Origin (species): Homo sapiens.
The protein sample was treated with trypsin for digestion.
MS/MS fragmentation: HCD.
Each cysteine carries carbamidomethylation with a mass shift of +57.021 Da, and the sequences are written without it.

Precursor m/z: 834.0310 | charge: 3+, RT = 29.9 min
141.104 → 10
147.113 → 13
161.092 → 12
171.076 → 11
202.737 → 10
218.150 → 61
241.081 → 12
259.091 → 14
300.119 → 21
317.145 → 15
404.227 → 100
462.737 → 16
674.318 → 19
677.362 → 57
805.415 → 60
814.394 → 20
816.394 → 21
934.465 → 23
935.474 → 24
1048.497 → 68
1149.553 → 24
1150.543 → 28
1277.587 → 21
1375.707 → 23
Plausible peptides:
#1 STEEEDQGSATSQTNEQSSVWAK at M+1 - very likely
PTMs: none
Molecular formula: C100H155N29O46
Calculated monoisotopic mass: 2498.0681 Da
Intensity explained: 81%
Taxon: Homo sapiens
Measured neutral mass: 2499.071 Da (M+1 peak)
Stretches of unproven order: S1-S12, S18-V20
Assignments: 147.11 y1; 161.09 a2; 171.08 b2-H2O; 218.15 y2; 241.08 EE-H2O internal; 259.09 EE internal; 300.12 b3-H2O; 317.15 TSQ internal; 404.23 y3; 674.32 y12-NH3^2+; 677.36 y6; 805.42 y7; 934.47 y8; 935.47 y8 13C; 1048.50 y9; 1149.55 y10; 1277.59 y11